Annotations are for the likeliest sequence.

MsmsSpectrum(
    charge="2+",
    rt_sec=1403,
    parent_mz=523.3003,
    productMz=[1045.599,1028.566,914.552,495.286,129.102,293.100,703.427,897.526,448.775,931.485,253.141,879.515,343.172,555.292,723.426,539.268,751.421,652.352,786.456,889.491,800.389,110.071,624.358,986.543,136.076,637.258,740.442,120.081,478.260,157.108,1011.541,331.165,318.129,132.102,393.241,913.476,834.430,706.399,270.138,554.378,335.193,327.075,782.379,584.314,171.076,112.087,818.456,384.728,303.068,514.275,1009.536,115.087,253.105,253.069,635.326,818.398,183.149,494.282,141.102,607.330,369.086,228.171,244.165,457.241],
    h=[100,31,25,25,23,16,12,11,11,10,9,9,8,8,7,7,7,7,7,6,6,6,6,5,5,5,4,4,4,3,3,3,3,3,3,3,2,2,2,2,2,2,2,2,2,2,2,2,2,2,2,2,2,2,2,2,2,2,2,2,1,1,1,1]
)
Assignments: 703.43 is y6+ | 818.46 is y7+ +D | 889.49 is y8+ +A | 343.17 is b3+ +RAD | 335.19 is b6++ +GRI | 384.73 is b7++ +V | 448.78 is b8++ +K | 539.27 is b5-NH3+ | 270.14 is b5-NH3++ | 652.35 is b6-NH3+ | 751.42 is b7-NH3+ | 879.52 is b8-NH3+ | 1045.60 is precursor+ | 112.09 is Imm-R-NH3
Possible sequences:
1) RADGRIVKM, 0.99
Elemental formula: C43H80N16O12S | Share of listed intensity explained: 39% | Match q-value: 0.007 | Protein match: 26S proteasome non-ATPase regulatory subunit 12 (PSMD12, O00232) | Residues: 8-16 | Organism: Homo sapiens | Order not shown by the fragments: G4-I6

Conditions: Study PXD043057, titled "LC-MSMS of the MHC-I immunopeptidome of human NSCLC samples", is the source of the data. Organism(s): Homo sapiens. Sample details: material: lung tumor tissue; clinical group: non-small cell lung carcinoma; extract: MHC class I immunoprecipitation (W6/32), eluted peptides. Digestion enzyme: none used. Instrument = orbitrap.